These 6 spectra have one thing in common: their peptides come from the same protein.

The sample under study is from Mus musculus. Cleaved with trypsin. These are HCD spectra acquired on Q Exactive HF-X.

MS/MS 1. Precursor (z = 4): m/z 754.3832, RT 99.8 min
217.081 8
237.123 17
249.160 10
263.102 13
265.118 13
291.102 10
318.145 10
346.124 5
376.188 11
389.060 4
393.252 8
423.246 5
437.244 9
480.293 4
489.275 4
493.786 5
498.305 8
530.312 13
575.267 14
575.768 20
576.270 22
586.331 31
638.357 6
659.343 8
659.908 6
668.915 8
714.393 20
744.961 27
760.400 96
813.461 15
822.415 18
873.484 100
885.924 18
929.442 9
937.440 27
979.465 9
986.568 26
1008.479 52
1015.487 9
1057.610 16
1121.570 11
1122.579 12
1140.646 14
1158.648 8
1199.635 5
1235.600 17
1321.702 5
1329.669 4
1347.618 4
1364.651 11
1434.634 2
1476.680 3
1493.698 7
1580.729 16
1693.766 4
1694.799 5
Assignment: ERIVFDILATYLSEENLADYEHFVK, probability 99%
Marked peaks: 873.48 b7, 760.40 b6, 1008.48 y8, 937.44 y7, 986.57 b8, 822.42 y6, 1235.60 y10, 237.12 int. TY-CO, 1580.73 y13, 1057.61 b9, 1140.65 b10-H2O, 530.31 y4, 263.10 int. FD, 265.12 int. TY, 1122.58 y9 13C, 1121.57 y9, 1364.65 y11, 376.19 int. FDI, 979.47 y16 2+, 437.24 b7 2+, 393.25 y3, 659.34 y5, 1158.65 b10, 498.31 b4, 217.08 int. SE, 1493.70 y12, 493.79 b8 2+, 346.12 int. SEE, 1321.70 b11, 480.29 b4-H2O, 489.28 int. FDIL, 1347.62 y11-NH3, 1476.68 y12-NH3

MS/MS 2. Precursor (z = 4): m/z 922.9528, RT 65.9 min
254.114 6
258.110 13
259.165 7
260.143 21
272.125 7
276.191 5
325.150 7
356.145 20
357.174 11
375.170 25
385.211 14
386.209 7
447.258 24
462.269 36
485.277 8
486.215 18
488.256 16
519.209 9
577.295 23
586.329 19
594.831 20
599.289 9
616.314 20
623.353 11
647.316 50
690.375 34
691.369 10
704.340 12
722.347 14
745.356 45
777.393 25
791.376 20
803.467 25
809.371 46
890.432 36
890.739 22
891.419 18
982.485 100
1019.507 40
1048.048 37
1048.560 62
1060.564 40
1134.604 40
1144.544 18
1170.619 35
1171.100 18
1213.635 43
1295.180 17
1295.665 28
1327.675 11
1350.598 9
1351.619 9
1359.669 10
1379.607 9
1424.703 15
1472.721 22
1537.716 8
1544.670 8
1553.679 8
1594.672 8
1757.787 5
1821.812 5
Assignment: MKDLQEPEEYSAGDLDHDLSVKKQELIDSISR, probability 99%
Marked peaks: 1048.56 y18 2+, 745.36 b6, 1213.64 y22 2+, 1134.60 y20 2+, 1060.56 y9, 462.27 y4, 690.38 y6, 375.17 b3, 803.47 y7, 577.30 y5, 1472.72 y26 2+, 260.14 b2, 616.31 b5, 594.83 y10 2+, 356.15 int. EPE, 586.33 y10-NH3 2+, 1295.18 y23 2+, 488.26 b4, 258.11 int. QE, 623.35 y16 3+, 1359.67 y24 2+, 519.21 int. PEEY, 599.29 b5-NH3, 1350.60 b11, 1821.81 b16

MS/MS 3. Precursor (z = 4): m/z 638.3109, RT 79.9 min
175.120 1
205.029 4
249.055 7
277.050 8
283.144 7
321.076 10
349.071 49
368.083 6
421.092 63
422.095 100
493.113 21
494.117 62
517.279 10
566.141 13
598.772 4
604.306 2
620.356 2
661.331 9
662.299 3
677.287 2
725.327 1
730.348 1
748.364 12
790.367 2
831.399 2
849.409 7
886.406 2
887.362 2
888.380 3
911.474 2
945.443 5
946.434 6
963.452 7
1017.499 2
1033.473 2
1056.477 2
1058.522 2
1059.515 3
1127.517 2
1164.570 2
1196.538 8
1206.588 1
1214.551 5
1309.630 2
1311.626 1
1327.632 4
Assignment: YFDVHPEPAASLFLNTSGSPSWK, probability 99%
Marked peaks: 748.36 y7, 517.28 y4, 661.33 y6, 1196.54 b11-H2O, 963.45 y9, 283.14 a2, 849.41 y8, 946.43 y9-NH3, 1214.55 b11, 598.77 b11-H2O 2+, 1327.63 b12, 662.30 b5, 888.38 b7, 1059.52 y10-NH3, 1127.52 b10, 604.31 y5, 1058.52 y10-H2O, 1056.48 b9, 831.40 y8-H2O, 1309.63 b12-H2O, 1206.59 y11-NH3, 730.35 y7-H2O

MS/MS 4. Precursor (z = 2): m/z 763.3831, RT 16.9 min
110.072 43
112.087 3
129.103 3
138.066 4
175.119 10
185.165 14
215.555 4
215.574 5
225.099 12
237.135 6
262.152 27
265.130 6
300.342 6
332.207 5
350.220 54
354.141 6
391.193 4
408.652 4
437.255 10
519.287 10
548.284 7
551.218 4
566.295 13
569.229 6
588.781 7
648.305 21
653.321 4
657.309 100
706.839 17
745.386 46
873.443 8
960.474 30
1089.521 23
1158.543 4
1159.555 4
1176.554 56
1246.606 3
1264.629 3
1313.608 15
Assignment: IVHSESQPEKESR, probability 99%
Marked peaks: 657.31 y11 2+, 1176.55 y10, 350.22 b3, 745.39 y6, 110.07 immonium H, 960.47 y8, 262.15 y2, 1089.52 y9, 648.31 y11-H2O 2+, 706.84 y12 2+, 1313.61 y11, 185.17 a2, 566.30 b5, 225.10 int. HS, 519.29 y4, 437.26 b4, 175.12 y1, 873.44 y7, 588.78 y10 2+, 548.28 b5-H2O, 237.14 int. VH, 354.14 int. HSE, 332.21 b3-H2O, 653.32 b6, 391.19 y3, 1159.56 y10-H2O 13C, 1158.54 y10-H2O, 1264.63 b11, 112.09 immonium R-NH3, 1246.61 b11-H2O

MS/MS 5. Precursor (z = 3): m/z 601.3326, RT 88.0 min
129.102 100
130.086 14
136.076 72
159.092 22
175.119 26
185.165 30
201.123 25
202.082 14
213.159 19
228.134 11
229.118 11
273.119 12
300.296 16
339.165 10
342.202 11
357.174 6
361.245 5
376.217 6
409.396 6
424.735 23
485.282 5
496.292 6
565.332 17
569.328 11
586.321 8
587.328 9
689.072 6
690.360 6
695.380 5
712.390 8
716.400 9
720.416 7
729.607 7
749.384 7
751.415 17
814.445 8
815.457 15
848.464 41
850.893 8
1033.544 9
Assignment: LVEVQLSGGAPWGFTLK, probability 99%
Marked peaks: 129.10 y1-H2O, 848.46 y7, 185.17 a2, 424.74 y7 2+, 159.09 immonium W, 213.16 b2, 565.33 y5, 751.42 y6, 130.09 y1-NH3, 202.08 int. SGG, 273.12 int. SGGA, 342.20 b3, 569.33 b5, 339.17 int. EVQ-H2O, 1033.54 y10, 357.17 int. EVQ, 361.25 y3

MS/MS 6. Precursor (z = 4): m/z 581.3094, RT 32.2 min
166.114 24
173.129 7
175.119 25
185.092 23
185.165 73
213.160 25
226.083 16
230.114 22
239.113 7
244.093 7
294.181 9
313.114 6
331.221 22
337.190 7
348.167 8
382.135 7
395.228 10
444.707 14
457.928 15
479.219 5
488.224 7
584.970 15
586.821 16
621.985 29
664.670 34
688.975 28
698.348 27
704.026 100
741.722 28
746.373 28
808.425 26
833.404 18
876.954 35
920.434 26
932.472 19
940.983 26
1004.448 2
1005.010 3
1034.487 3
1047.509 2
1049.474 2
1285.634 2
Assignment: VLTQQHEDAKELKENLDRR, probability 99%
Marked peaks: 704.03 y17 3+, 185.17 a2, 876.95 y14 2+, 664.67 b17 3+, 741.72 y18 3+, 808.43 y13 2+, 940.98 y15 2+, 213.16 b2, 175.12 y1, 166.11 y2 2+, 331.22 y2, 230.11 int. TQ, 932.47 y15-NH3 2+, 586.82 y9 2+, 457.93 y11 3+, 584.97 y14 3+, 337.19 y5 2+, 382.14 int. HED, 1005.01 y16 2+
Probable co-eluting peptide: ENSSTSYTFK, 2+, precursor 582.26. Ions: 244.09 b2, 294.18 y2, 395.23 y3, 746.37 y6, 833.40 y7, 920.43 y8

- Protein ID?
  Protein Shroom2 (Shroom2, A2ALU4).

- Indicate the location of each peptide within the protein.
  LVEVQLSGGAPWGFTLK (26-42), YFDVHPEPAASLFLNTSGSPSWK (122-144), IVHSESQPEKESR (1084-1096), MKDLQEPEEYSAGDLDHDLSVKKQELIDSISR (1280-1311), VLTQQHEDAKELKENLDRR (1402-1420), ERIVFDILATYLSEENLADYEHFVK (1421-1445).

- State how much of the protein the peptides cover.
  Coverage by residue: 129 of 1481 (9%).